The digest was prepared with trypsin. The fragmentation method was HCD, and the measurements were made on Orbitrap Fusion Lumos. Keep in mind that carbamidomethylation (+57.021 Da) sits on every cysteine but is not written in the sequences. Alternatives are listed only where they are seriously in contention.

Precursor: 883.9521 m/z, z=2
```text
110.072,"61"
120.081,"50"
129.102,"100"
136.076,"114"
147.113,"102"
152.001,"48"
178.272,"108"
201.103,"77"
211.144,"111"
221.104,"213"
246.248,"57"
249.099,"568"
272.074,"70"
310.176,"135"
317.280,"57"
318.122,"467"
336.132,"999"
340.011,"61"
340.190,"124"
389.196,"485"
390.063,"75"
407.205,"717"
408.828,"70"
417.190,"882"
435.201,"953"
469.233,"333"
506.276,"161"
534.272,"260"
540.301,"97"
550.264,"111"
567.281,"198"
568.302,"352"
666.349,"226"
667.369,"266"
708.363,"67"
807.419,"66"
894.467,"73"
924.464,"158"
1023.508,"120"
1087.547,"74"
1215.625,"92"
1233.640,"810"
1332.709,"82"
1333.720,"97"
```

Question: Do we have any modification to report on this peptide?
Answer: Yes, cyclisation to pyroglutamate on the N-terminus.

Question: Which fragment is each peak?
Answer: [(147.113, "y1"), (310.176, "y2"), (567.281, "y4"), (666.349, "y5"), (894.467, "y7"), (1023.508, "y8"), (1233.640, "y10"), (1332.709, "y11"), (249.099, "b2"), (336.132, "b3"), (435.201, "b4"), (534.272, "b5"), (129.102, "y1-H2O"), (1215.625, "y10-H2O"), (318.122, "b3-H2O"), (417.190, "b4-H2O"), (221.104, "a2"), (407.205, "a4"), (506.276, "a5"), (211.144, "int. PL"), (340.190, "int. PLE"), (469.233, "int. PLEE"), (568.302, "int. PLEEV"), (667.369, "int. PLEEVV"), (110.072, "imm(H)"), (136.076, "imm(Y)"), (1333.720, "y11 13C")]

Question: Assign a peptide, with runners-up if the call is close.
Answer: (pyro)-QHSVVPLEEVVQEYK
P(correct): 99%

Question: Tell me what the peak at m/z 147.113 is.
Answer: That's y1 at m/z 147.113, in other words the last residue (K), charge 1+.

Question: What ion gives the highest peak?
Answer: m/z 336.132 corresponds to b3, i.e. the first 3 residues (QHS), charge 1+.

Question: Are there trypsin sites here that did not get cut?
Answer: It has none.